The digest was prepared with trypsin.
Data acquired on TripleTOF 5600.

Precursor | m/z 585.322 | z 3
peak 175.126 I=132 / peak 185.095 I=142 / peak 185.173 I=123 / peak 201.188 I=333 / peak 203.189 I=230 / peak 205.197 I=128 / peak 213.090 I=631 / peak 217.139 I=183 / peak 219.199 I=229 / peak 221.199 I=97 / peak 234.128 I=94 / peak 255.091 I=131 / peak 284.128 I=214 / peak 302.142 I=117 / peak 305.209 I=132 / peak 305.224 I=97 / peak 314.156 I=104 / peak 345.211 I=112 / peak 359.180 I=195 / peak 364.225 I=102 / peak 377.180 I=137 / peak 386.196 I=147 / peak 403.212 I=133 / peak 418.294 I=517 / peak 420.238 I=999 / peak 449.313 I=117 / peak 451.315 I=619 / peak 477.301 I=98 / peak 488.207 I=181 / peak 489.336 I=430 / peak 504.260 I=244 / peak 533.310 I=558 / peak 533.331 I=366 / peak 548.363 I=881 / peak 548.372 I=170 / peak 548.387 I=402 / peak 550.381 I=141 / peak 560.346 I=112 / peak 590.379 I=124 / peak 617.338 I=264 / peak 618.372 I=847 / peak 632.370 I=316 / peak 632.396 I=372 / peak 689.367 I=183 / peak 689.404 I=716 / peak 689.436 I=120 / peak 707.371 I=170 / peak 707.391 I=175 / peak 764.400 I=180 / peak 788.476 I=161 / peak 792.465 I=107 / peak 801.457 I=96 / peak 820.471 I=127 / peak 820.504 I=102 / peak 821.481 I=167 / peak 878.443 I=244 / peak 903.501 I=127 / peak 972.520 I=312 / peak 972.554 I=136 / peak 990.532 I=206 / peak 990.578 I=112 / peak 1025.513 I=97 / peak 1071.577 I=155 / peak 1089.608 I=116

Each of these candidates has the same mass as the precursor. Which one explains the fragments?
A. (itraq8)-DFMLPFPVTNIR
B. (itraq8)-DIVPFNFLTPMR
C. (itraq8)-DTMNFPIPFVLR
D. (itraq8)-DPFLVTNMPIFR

Choice B, (itraq8)-DIVPFNFLTPMR. Matched ions (b and y): 1 for A, 9 for B, 2 for C and 2 for D.

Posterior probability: 99%
Matched peaks: 403.21 -> y3 | 504.26 -> y4 | 617.34 -> y5 | 764.40 -> y6 | 878.44 -> y7 | 1025.51 -> y8 | 420.24 -> b1 | 533.33 -> b2 | 632.40 -> b3 | 972.55 -> b6-H2O | 305.21 -> whole tag